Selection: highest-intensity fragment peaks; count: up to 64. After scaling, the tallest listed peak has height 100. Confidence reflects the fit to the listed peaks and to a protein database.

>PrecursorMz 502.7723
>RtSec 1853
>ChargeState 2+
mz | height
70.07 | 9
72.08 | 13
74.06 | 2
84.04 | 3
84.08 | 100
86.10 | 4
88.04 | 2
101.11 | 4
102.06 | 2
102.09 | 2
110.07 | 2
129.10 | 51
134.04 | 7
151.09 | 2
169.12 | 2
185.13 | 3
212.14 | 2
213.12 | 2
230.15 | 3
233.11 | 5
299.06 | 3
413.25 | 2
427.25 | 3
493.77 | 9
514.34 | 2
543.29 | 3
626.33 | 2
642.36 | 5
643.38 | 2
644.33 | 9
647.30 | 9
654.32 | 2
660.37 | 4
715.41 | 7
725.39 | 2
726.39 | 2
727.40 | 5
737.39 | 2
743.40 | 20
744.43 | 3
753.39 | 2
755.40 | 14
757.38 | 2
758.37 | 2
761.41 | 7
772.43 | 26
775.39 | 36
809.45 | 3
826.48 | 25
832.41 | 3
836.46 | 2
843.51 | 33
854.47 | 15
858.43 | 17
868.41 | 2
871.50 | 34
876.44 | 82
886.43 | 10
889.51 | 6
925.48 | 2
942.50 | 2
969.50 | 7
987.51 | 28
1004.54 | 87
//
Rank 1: KTKREEVD
Chance of being right: 99%
Formula: C41H73N13O16; Calculated mass: 1003.5298 Da; Precursor error: +0.2 ppm; Backbone bonds with an ion: 6 of 7; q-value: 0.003; Taxon: Homo sapiens; Observed mass: 1003.530 Da; Residues the ladder does not order: none
Marked peaks: 72.08 = imm. V, 74.06 = imm. T, 84.04 = imm. E-H2O, 84.08 = imm. K-NH3, 88.04 = imm. D, 101.11 = a1, 102.06 = imm. E, 134.04 = y1, 212.14 = b2-H2O, 213.12 = b2-NH3, 230.15 = b2, 233.11 = y2, 427.25 = b7-H2O++, 493.77 = precursor-H2O++, 514.34 = b4, 543.29 = KREE internal, 647.30 = y5, 744.43 = a6, 755.40 = b6-NH3, 757.38 = y6-H2O, 758.37 = y6-NH3, 772.43 = b6, 775.39 = y6, 843.51 = a7, 854.47 = b7-NH3, 858.43 = y7-H2O, 871.50 = b7, 876.44 = y7, 1004.54 = precursor

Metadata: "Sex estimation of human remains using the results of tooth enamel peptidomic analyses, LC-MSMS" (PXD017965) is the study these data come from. This sample is of Homo sapiens origin. Sample details: material: tooth enamel (archaeological remains). No protease digestion was performed before the peptides were measured. These spectra were measured on Q Exactive.